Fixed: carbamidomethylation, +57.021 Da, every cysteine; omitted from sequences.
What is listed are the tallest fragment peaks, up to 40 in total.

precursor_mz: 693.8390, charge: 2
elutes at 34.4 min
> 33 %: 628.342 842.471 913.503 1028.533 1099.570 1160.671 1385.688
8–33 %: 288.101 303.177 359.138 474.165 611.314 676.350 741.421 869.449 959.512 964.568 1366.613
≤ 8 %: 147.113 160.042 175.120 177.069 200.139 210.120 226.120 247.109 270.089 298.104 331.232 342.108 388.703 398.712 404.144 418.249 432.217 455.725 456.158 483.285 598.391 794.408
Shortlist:
1. [+27.9949]-MQADATLPVEQR (prob. 0.80)
2. something else (prob. 0.20)
Neutral mass: 1385.663 Da
Annotation: 160.042 -> b1, 175.120 -> y1, 270.089 -> b2-H2O, 288.101 -> b2, 303.177 -> y2, 342.108 -> b3-NH3, 359.138 -> b3, 432.217 -> y3, 456.158 -> b4-H2O, 474.165 -> b4, 611.314 -> y5-NH3, 628.342 -> y5, 741.421 -> y6, 842.471 -> y7, 913.503 -> y8, 1028.533 -> y9, 1099.570 -> y10

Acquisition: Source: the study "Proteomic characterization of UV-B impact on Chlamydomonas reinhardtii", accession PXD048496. Taxon: Chlamydomonas reinhardtii. Conditions of this sample: material: cells, membrane-enriched pellet; treatment: control (UV-B blocked); time: 16 h; medium: High Salt Medium. Digest: trypsin. MS instrument: Q Exactive HF.